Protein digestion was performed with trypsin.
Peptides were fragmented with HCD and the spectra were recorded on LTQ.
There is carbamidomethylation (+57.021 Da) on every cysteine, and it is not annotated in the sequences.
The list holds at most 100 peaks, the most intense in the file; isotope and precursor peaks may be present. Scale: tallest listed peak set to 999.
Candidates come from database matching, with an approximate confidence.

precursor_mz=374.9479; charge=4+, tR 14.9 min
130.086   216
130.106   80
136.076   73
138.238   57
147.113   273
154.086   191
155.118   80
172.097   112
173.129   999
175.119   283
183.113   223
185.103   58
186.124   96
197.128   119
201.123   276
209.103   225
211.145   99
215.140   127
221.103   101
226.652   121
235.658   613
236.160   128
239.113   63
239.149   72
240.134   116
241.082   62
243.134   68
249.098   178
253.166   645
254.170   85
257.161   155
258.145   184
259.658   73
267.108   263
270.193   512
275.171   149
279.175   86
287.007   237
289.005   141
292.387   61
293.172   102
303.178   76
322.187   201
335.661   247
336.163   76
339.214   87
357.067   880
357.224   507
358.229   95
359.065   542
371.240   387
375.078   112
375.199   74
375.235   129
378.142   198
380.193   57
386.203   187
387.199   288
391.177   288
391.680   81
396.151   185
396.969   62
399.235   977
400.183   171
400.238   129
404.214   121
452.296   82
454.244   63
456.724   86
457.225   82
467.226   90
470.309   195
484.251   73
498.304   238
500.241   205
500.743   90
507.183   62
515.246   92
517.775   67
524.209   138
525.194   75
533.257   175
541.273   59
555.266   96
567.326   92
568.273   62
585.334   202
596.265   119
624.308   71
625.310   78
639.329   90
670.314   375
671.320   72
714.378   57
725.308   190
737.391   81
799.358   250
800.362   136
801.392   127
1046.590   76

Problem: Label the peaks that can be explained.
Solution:
y1 147.113
y2 275.171
y3 404.214
y4 533.257
y5 670.314
y5++ 335.661
y6 799.358
y6++ 400.183
y7++ 456.724
y8++ 500.241
b2 270.193
b3 399.235
b4 498.304
b5 585.334
b5++ 293.172
y1-NH3 130.086
y2-H2O 257.161
y2-NH3 258.145
y3-H2O 386.203
y4-H2O 515.246
y6-H2O++ 391.177
b2-NH3 253.166
b5-H2O 567.326
a3 371.240
a4 470.309
int(EHE-H2O) 378.142
int(LEH) 380.193
int(EHE) 396.151
int(SLEH) 467.226
int(HEEQ) 524.209
int(EHEE) 525.194
b2-NH3 isotope 254.170
y5++ isotope 336.163
y6-H2O++ isotope 391.680
b3 isotope 400.238
y7++ isotope 457.225
y8++ isotope 500.743
y5 isotope 671.320
y6 isotope 800.362

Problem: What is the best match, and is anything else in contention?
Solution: LREVSLEHEEQK, probability 99%

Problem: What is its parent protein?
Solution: Citron Rho-interacting kinase (Cit, P49025), residues 899 to 910.

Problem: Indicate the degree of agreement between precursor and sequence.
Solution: Theoretical m/z 374.9480; mass error -0.4 ppm.

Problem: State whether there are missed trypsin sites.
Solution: 1 missed: after R2.